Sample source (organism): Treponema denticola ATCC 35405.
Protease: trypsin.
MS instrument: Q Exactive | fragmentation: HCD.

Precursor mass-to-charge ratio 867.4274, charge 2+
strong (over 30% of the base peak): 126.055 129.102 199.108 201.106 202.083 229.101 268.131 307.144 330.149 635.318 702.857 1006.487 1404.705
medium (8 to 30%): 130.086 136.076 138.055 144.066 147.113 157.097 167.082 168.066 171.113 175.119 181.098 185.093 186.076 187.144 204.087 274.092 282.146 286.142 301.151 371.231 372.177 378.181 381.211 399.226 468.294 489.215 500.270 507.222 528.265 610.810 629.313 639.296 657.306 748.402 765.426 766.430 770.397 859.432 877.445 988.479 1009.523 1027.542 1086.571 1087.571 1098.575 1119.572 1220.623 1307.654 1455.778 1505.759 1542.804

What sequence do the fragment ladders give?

From precursor m/z 867.4274 and charge 2+, the neutral mass comes to 1732.840 Da.

With water plus a proton (19.018) as the starting point, the y ladder from the C-terminus reads:
y1 147.113: +128.095 = K
y2 307.144: +160.031 = C(+57.02)
y3 378.181: +71.037 = A
y4 507.222: +129.041 = E
y5 635.318: +128.096 = K
y6 748.402: +113.084 = L/I
y7 877.445: +129.043 = E
y8 1006.487: +129.042 = E
y9 1119.572: +113.085 = L/I
y10 1220.623: +101.051 = T
y11 1307.654: +87.031 = S
y12 1404.705: +97.051 = P
y13 1505.759: +101.054 = T
Interval from the last y ion to the full peptide (MH+): 228.09 = tentatively M + P, or N + N, order unknown

b series read N-terminus first; origin at a proton (1.007):
b2 229.101: +228.094 = tentatively D + L/I, or E + V, or M + P, or N + N, order unknown
b3 330.149: +101.048 = T

Reading, N- to C-terminus: {228.094}TPSTLEELKEAC(cam)K (unresolved stretches are given as masses). Any L could be I.

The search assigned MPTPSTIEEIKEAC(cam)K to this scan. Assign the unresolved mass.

The gap of 228.094 is MP, calculated 228.093.
The peptide's calculated mass is 1732.838 Da.

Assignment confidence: 99%
Identified fragments: b3+ = 330.149 | y12+ = 1404.705 | y1-H2O+ = 129.102 | y12++ = 702.857 | y5+ = 635.318 | y8+ = 1006.487 | y2+ = 307.144 | int TPS-H2O = 268.131 | b2+ = 229.101 | a2+ = 201.106 | int PT = 199.108 | y3+ = 378.181 | int PT-H2O = 181.098 | y7+ = 877.445 | y4+ = 507.222 | y6+ = 748.402 | int PT-CO = 171.113 | int PSTIEE = 657.306 | y11+ = 1307.654 | y9+ = 1119.572 | y1+ = 147.113 | int TPS = 286.142 | y10+ = 1220.623 | y4-H2O+ = 489.215 | y13+ = 1505.759 | int PS = 185.093 | int EIK = 371.231 | y1-NH3+ = 130.086 | int PSTIE = 528.265 | int PSTI = 399.226 | y7-H2O+ = 859.432 | int IEE = 372.177 | int PS-H2O = 167.082 | y10++ = 610.810 | y8-H2O+ = 988.479 | int PS-CO = 157.097 | int EEIK = 500.270